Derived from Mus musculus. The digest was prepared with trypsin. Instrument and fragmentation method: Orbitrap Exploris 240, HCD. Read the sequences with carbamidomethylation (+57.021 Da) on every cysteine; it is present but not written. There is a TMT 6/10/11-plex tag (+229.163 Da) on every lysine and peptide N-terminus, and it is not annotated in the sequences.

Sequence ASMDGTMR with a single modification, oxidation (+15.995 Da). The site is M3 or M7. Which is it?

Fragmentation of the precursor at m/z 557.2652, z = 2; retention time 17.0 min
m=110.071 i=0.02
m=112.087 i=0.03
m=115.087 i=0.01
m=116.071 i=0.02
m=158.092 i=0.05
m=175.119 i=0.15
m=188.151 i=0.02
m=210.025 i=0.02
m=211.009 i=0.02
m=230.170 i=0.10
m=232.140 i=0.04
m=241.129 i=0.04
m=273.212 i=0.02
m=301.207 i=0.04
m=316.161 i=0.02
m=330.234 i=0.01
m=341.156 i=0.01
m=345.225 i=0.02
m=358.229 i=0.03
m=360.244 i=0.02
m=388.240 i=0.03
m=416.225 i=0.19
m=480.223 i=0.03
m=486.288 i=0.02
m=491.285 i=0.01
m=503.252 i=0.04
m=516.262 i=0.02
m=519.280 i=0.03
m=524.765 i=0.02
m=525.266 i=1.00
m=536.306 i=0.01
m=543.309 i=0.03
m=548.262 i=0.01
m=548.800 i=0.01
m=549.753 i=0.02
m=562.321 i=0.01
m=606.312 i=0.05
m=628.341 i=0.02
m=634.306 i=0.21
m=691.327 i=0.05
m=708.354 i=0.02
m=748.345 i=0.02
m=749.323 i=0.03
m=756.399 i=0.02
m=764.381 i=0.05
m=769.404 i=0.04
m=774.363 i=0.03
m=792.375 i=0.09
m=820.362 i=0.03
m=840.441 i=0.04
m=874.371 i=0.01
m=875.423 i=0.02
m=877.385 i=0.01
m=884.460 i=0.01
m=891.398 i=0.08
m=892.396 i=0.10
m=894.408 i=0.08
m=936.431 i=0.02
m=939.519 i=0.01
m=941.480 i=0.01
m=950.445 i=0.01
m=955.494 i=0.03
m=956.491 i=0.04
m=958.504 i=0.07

For b4+ at 634.306, b5+ at 691.327 and b6+ at 792.375, M7 gives a match and placement on M3 gives none. Position of the modification: M7. Written out: ASMDGTM[Oxidation]R.

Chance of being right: 99%
Fragment matches: R-NH3 immonium at 112.087; y1-NH3+ at 158.092; y1+ at 175.119; intact tag at 230.170; a1+ at 273.212; b1+ at 301.207; a2+ at 360.244; b2+ at 388.240; y4-CH4SO+ at 416.225; y4+ at 480.223; a3+ at 491.285; b3+ at 519.280; prec-CH4SO++ at 525.266; prec-H2O++ at 548.262; a4+ at 606.312; b4+ at 634.306; b5+ at 691.327; y7-CH4SO+ at 749.323; a6+ at 764.381; b6-H2O+ at 774.363; b6+ at 792.375